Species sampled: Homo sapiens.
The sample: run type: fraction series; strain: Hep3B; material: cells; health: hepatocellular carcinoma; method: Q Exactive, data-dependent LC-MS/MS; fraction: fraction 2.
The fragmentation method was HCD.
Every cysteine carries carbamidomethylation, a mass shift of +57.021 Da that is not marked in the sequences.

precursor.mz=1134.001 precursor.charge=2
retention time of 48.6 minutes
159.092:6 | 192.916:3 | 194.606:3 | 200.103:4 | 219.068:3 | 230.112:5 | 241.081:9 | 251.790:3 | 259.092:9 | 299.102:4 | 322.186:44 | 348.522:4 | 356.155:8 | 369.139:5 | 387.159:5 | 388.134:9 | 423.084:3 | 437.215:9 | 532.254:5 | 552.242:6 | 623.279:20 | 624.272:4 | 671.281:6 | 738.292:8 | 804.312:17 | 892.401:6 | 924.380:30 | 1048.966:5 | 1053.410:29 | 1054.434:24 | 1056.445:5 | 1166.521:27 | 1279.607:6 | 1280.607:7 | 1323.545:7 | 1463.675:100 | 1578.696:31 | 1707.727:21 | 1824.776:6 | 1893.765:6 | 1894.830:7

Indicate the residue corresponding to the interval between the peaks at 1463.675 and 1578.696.
The spacing of 115.021 matches aspartate (D), whose residue mass is 115.027.

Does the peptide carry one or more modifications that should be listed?
No, there is none to report.

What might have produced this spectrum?
AAGSSWEDPSLLEWDADDFR
Assignment confidence: 0.99

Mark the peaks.
159.09 (immonium W) | 200.10 (b3) | 322.19 (y2) | 356.16 (b5-H2O) | 437.22 (y3) | 552.24 (y4) | 623.28 (y5) | 671.28 (b7-H2O) | 738.29 (y6) | 804.31 (b8) | 924.38 (y7) | 1053.41 (y8) | 1054.43 (y18-NH3(2+)) | 1166.52 (y9) | 1279.61 (y10) | 1280.61 (y10 13C) | 1463.68 (y12) | 1578.70 (y13) | 1707.73 (y14)